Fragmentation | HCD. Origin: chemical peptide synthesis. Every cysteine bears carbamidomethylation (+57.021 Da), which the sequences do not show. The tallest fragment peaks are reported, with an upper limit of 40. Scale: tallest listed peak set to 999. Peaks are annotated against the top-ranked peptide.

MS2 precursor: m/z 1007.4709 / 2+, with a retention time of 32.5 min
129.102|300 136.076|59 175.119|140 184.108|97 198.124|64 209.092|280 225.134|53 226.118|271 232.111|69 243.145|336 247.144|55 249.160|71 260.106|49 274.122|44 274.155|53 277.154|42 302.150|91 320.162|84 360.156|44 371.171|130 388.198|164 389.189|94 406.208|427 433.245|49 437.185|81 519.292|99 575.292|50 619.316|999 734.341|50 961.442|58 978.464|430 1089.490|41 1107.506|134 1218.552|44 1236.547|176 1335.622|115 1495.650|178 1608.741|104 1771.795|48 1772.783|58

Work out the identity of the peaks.
ion	m/z
y1 +R	175.119
y6	619.316
y7 +D	734.341
y9 +PF	978.464
y10 +E	1107.506
y11 +E	1236.547
y12 +V	1335.622
y13 +C	1495.650
y14 +I	1608.741
y15 +Y	1771.795
b2 +NK	243.145
b3 +Y	406.208
b4 +I	519.292
y9-NH3	961.442
y10-H2O	1089.490
b2-H2O	225.134
b2-NH3	226.118
b3-H2O	388.198
int. CV-CO	232.111
int. YI-CO	249.160
int. CV	260.106
int. IC	274.122
int. YI	277.154
int. PFD	360.156
int. YIC	437.185
Y immonium	136.076

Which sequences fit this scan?
NKYICVEEPFDGTNTAR
Reliability: 99%

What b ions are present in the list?
b2, b3 and b4.

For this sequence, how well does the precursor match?
Calculated m/z 1007.4704 implies an error of +0.5 ppm.

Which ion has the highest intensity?
m/z 619.316 corresponds to y6, i.e. the last 6 residues (GTNTAR), charge 1+.

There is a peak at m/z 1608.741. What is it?
At m/z 1608.741: y14, corresponding to the last 14 residues (ICVEEPFDGTNTAR), charge 1+.